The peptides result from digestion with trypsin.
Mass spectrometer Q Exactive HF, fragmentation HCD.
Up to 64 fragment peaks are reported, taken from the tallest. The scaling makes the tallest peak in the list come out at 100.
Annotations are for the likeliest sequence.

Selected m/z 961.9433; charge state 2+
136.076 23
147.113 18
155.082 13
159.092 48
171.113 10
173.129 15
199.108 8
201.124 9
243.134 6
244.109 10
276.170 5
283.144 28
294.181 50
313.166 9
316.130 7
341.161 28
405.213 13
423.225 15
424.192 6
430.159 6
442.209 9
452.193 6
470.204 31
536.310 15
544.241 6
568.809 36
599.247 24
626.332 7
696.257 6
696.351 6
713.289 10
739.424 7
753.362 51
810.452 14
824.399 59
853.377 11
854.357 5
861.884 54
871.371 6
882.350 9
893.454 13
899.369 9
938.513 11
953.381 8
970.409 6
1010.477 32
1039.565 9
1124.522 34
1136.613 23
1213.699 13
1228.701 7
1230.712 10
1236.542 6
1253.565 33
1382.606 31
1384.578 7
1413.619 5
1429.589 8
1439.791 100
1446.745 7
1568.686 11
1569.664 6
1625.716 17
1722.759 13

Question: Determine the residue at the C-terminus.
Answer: Lysine, symbol K.

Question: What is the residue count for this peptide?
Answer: The peptide has 16 residues.

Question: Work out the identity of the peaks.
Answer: 147.113 = y1 +K, 294.181 = y2 +F, 423.225 = y3 +E, 536.310 = y4 +L, 753.362 = y6 +GC[+57.0215], 824.399 = y7 +A, 1010.477 = y8 +W, 1124.522 = y9 +N, 1253.565 = y10 +E, 1382.606 = y11 +E, 1568.686 = y12 +W, 1625.716 = y13 +G, 1722.759 = y14 +P, 861.884 = y14^2, 201.124 = b2 +VT, 276.170 = y2-H2O, 405.213 = y3-H2O, 1236.542 = y10-NH3, 853.377 = y14-NH3^2, 173.129 = a2, 155.082 = PG internal, 171.113 = TP-CO internal, 199.108 = TP internal, 243.134 = LE internal, 244.109 = GW internal, 316.130 = WE internal, 341.161 = PGW internal, 442.209 = TPGW internal, 470.204 = PGWE internal, 599.247 = PGWEE internal, 713.289 = PGWEEN internal, 159.092 = immonium W

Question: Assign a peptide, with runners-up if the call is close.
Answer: VTPGWEENWAGC[+57.0215]LEFK - almost certain, 99%

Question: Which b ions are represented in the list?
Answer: b2.